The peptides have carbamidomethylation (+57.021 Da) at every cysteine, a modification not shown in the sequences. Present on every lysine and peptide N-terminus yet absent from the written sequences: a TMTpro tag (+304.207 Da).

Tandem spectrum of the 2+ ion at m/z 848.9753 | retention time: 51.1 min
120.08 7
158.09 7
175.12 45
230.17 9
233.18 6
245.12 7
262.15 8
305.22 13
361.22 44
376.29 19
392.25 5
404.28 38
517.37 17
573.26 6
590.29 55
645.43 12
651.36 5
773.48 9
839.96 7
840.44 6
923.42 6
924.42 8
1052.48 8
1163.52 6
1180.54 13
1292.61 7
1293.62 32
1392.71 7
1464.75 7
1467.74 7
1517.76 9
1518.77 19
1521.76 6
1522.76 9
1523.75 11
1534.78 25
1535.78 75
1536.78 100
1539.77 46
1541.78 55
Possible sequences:
1) STGTISVISSGLDR (0.60)
2) SRILMTATQESR (0.10)
Measured neutral mass: 1695.936 Da
Peaks accounted for, assuming the first: {"y1-NH3": 158.09, "y1": 175.12, "cleaved tag": 305.22, "b1": 392.25, "b4": 651.36, "prec-H2O^2": 839.96, "prec-NH3^2": 840.44}

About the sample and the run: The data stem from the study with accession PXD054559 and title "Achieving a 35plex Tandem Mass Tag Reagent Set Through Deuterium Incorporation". Organism of origin: Homo sapiens. Recorded for this sample: material: cells. The sample was digested using trypsin. How were the ions fragmented? By HCD.